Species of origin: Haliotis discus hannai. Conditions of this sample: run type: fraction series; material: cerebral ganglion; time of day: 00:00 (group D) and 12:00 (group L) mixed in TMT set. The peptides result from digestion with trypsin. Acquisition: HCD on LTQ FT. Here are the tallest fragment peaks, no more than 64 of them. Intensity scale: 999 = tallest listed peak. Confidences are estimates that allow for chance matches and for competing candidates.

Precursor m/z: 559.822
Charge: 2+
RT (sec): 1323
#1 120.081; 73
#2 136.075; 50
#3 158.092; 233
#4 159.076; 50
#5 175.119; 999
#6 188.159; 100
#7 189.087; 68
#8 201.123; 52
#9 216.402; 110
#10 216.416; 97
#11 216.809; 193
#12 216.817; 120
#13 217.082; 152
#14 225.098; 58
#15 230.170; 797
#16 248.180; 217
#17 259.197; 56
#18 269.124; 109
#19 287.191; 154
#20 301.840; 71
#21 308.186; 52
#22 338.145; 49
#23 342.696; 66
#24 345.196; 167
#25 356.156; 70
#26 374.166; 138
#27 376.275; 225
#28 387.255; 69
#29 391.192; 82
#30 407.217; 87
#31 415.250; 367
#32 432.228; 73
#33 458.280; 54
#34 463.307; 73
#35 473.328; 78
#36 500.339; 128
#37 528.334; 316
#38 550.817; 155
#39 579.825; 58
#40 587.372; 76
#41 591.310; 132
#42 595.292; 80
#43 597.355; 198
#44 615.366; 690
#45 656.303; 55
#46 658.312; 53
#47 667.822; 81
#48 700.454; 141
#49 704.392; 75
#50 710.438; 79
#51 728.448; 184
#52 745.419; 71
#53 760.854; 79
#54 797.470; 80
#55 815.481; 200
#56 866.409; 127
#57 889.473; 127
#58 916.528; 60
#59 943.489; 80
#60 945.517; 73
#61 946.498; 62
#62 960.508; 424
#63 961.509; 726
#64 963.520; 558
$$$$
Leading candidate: [TMT6plex]-GQLSISER
P(correct): 99%
Elemental formula: C44[13C]4H84N13[15N]O16 | Bonds covered: 7 of 7 | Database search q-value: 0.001 | Order taken from the database: none
Fragment matches:
158.092: y1-NH3
175.119: y1
189.087: SE-CO internal
201.123: LS internal
217.082: SE internal
230.170: cleaved tag
259.197: a1
287.191: b1
374.166: y3-NH3
387.255: a2
391.192: y3
415.250: b2
500.339: a3
528.334: b3
550.817: prec-H2O²⁺
587.372: a4
591.310: y5
597.355: b4-H2O
615.366: b4
700.454: a5
704.392: y6
710.438: b5-H2O
728.448: b5
797.470: b6-H2O
815.481: b6